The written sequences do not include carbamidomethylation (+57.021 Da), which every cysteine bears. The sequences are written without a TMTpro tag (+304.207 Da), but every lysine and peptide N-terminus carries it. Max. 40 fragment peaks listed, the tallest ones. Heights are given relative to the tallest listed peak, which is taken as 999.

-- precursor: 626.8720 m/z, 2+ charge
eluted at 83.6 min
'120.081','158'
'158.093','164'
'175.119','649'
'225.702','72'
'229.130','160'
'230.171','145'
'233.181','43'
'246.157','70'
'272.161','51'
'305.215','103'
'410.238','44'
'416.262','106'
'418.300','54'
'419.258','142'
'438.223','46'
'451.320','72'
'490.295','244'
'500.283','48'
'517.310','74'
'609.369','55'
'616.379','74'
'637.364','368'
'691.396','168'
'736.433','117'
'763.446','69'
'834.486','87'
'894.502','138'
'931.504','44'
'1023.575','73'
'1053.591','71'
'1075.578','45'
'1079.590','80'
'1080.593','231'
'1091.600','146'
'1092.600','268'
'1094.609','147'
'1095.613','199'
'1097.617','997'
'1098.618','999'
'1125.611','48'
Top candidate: NAFVTGIAR
Confidence: confident
Modifications: only the fixed ones; Elemental formula: C50[13C]7H94N14[15N]2O15; Error: +2.7 ppm; Explained intensity: 42%; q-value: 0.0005; Observed mass: 1251.729 Da; Residues the ladder does not order: none
Annotation: 120.081 (F immonium) | 158.093 (y1-NH3) | 175.119 (y1) | 229.130 (y2-NH3) | 246.157 (y2) | 272.161 (TGI internal) | 305.215 (tag ion) | 416.262 (y4) | 419.258 (b1) | 490.295 (b2) | 500.283 (y5-NH3) | 517.310 (y5) | 609.369 (a3) | 616.379 (y6) | 637.364 (b3) | 736.433 (b4) | 763.446 (y7) | 834.486 (y8) | 894.502 (b6)

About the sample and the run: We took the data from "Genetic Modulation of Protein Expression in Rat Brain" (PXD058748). Sample source (organism): Rattus norvegicus. Digestion of the proteins employed trypsin. Mass spectrometer Orbitrap Fusion, fragmentation HCD.